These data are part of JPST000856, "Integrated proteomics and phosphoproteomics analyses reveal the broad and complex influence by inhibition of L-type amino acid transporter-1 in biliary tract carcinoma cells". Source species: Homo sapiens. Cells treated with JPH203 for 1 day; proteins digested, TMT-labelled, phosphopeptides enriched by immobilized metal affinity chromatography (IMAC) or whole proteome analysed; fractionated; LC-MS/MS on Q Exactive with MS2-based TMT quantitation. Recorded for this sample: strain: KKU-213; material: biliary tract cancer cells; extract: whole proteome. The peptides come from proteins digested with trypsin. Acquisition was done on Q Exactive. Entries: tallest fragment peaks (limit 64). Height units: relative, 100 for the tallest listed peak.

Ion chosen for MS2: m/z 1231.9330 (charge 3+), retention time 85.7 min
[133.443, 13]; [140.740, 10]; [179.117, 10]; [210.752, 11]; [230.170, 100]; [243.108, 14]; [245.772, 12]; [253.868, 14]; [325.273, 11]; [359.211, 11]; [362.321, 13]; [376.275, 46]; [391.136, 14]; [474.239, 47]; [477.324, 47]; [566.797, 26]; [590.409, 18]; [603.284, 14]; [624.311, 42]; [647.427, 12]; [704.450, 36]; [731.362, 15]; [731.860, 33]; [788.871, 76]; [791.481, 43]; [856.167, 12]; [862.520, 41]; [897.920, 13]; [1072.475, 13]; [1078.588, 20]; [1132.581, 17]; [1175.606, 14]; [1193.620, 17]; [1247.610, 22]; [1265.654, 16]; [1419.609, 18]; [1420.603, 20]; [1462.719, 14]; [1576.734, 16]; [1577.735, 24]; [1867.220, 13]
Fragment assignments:
  230.170 whole tag
  243.108 int NQ
  359.211 b1+
  376.275 y1+
  474.239 b2+
  477.324 y2+
  566.797 b6++
  590.409 y3+
  603.284 b3+
  624.311 b7++
  647.427 y4+
  704.450 y5+
  731.362 b9++
  788.871 b10++
  791.481 y6+
  862.520 y7+
  1078.588 y9+
  1132.581 b6+
  1175.606 y10-H2O+
  1193.620 y10+
  1247.610 b7+
  1576.734 b10+
  1577.735 b10+ iso1
Interpretation: [TMT6plex]-EDEK[TMT6plex]GDDVDDPENQNSALADTDASGGLTK[TMT6plex]
Est. probability: 99%
Modified residues: a TMT 6/10/11-plex tag on the N-terminus, a TMT 6/10/11-plex tag on K4 and a TMT 6/10/11-plex tag on K29
Calculated monoisotopic mass: 3692.7746 Da
Error: +0.7 ppm
Intensity explained: 73%
Cleavages seen: 16 of 28
From protein: A-kinase anchor protein 12 (AKAP12, Q02952)
Location: 1697-1725
Order taken from the database: K4-D6, V8-D9, P11-A19, T21-D22